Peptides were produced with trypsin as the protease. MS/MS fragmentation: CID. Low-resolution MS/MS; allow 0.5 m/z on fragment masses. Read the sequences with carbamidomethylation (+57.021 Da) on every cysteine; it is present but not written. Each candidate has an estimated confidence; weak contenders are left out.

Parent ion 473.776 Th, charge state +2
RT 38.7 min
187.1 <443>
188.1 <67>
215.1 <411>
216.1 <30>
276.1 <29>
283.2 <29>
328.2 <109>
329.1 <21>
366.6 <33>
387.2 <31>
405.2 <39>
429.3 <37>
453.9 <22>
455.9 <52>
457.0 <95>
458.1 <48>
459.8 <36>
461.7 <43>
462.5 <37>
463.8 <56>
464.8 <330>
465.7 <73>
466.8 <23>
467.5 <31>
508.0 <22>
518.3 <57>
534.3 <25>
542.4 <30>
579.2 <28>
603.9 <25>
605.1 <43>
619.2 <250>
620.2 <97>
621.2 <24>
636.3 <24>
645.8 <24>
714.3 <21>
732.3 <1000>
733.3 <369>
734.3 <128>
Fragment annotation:
  276.1 y2 +EK
  405.2 y3 +E
  518.3 y4 +L
  619.2 y5 +T
  732.3 y6 +L
  215.1 b2 +TL
  328.2 b3 +L
  429.3 b4 +T
  542.4 b5 +L
  387.2 y3-H2O
  714.3 y6-H2O
  187.1 a2
  464.8 precursor-H2O++
  620.2 y5 isotope
  733.3 y6 isotope
Leading candidate: TLLTLEEK
How sure: near certain, 99%
Modified residues: none
Formula: C42H75N9O15
Share of listed intensity explained: 76%
Bond coverage: 5 of 7
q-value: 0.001
Order not shown by the fragments: T1-L2, E7-K8